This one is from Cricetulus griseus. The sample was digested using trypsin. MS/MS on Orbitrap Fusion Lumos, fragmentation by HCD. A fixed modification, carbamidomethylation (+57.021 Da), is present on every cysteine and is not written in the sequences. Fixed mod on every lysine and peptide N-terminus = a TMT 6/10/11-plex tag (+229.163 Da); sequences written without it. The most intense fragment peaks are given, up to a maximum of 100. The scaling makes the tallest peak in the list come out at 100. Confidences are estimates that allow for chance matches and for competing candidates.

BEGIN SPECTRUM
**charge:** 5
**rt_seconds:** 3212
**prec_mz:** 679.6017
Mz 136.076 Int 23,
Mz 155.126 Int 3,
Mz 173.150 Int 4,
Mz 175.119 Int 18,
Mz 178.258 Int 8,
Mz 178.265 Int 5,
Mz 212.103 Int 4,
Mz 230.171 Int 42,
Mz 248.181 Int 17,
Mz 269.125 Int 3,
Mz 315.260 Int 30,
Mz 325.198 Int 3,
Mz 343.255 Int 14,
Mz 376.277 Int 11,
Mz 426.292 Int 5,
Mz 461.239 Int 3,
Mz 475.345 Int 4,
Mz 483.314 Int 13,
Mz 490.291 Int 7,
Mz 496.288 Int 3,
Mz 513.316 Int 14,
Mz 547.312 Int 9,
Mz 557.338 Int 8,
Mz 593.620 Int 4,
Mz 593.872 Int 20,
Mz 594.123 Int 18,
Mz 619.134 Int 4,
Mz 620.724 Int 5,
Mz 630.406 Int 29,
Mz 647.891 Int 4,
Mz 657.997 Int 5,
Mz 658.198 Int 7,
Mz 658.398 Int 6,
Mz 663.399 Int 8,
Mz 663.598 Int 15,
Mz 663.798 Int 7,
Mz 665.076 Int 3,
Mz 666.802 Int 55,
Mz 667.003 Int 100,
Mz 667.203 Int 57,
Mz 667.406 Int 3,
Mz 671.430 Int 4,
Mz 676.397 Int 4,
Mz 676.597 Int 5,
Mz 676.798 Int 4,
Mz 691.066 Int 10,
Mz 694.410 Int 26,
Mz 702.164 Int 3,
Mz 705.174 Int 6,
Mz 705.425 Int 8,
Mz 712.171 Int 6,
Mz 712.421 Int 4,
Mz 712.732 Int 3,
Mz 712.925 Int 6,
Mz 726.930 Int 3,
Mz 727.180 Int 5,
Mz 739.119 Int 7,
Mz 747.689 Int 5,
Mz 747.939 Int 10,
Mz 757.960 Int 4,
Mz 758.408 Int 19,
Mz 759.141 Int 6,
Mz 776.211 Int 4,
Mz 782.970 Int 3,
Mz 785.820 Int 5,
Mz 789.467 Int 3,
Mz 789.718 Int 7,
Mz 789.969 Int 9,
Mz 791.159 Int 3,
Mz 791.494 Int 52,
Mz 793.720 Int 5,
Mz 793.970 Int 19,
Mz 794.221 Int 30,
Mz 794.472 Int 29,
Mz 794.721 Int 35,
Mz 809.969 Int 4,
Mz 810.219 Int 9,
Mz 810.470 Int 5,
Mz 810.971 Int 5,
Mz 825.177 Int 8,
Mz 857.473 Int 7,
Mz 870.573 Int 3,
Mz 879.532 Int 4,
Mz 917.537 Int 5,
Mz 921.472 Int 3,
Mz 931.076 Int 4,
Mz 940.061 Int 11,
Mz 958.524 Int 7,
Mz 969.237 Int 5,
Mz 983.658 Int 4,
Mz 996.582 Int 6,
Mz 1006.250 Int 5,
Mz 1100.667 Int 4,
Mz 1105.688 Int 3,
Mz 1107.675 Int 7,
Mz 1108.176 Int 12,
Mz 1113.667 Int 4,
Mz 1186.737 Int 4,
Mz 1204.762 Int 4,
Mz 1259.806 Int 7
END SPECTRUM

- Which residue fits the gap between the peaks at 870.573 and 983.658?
  It works out to 113.085, which fits leucine or isoleucine (L/I) (residue mass 113.084).

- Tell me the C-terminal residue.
  Arginine, written R.

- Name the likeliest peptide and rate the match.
  IM[Oxidation]GPNYTPGKKEDLYLKPIQR
Reliability: almost certain, 99%
Lower-ranked matches: none

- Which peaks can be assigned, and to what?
  immonium Y = 136.076; y1+ = 175.119; cleaved tag = 230.171; int GPN = 269.125; a1+ = 315.260; b1+ = 343.255; b2-CH4SO+ = 426.292; b3-CH4SO+ = 483.314; b2+ = 490.291; y4-NH3+ = 496.288; y4+ = 513.316; b3+ = 547.312; y8++ = 630.406; precursor-CH4SO^5 = 666.802; precursor-CH4SO^5 isotope = 667.003; precursor-CH4SO^5 2nd isotope = 667.203; precursor-CH4SO^5 3rd isotope = 667.406; b5-CH4SO+ = 694.410; b5+ = 758.408; y13+++ = 759.141; y14+++ = 791.494; y15+++ = 825.177; b6-CH4SO+ = 857.473; y5+ = 870.573; y16+++ = 879.532; y17+++ = 917.537; b6+ = 921.472; y11++ = 931.076; b7-CH4SO+ = 958.524; y6+ = 983.658; int PGKKED = 1113.667; y14++ = 1186.737; y8+ = 1259.806

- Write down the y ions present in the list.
  y1, y4, y5, y6, y8, y11, y13, y14, y15, y16 and y17.

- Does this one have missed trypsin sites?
  Total missed: 2 (after K10 and K11).